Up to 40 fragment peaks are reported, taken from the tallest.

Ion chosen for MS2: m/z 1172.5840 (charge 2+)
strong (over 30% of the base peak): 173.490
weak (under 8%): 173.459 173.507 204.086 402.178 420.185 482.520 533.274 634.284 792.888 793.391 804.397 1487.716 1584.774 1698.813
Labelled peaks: 634.284 y6 | 1487.716 y14 | 1584.774 y15 +P | 792.888 y15^2+ | 1698.813 y16 +N | 420.185 b4 | 533.274 b5 +I | 402.178 b4-18 | 793.391 y15^2+ 13C
Match: NFSAIINPPQAC(+58.01)ILAVGASEDR
Match probability: 90%
Chemical formula: C101H162N28O34S; Error: +0.2 ppm

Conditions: The sample originates from Sus scrofa. enzyme=trypsin. Source instrument: Orbitrap Fusion.